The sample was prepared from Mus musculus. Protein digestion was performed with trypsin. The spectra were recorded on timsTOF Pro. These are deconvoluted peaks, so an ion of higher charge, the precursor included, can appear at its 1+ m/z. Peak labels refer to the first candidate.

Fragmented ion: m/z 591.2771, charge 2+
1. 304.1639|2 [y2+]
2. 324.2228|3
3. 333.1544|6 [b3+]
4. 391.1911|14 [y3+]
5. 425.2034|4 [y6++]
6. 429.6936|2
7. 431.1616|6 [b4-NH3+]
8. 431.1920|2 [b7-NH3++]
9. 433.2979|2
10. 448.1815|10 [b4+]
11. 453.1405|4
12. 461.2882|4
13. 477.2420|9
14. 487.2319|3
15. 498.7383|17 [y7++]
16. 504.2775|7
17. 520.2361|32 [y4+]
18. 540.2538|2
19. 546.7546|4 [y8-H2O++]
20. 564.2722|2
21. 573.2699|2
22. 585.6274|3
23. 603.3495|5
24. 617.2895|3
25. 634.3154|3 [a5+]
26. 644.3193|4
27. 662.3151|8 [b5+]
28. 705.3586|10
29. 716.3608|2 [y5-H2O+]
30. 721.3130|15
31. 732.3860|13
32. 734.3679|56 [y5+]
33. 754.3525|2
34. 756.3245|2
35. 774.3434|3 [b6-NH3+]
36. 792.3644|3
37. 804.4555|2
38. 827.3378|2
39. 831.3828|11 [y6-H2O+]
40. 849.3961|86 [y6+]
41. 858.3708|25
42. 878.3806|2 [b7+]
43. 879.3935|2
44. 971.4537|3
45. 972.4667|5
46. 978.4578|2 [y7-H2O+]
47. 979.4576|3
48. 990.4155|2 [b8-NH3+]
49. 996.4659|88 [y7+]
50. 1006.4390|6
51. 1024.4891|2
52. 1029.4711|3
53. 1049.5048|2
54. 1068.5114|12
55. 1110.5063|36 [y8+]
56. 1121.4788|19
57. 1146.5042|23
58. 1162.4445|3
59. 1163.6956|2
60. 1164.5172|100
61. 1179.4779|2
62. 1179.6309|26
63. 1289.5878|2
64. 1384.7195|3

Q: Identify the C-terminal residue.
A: Residue: arginine (R).

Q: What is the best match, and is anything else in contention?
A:
#1 ANFDK(hib)ESER (0.90)

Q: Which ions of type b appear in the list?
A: b3, b4, b5 and b7.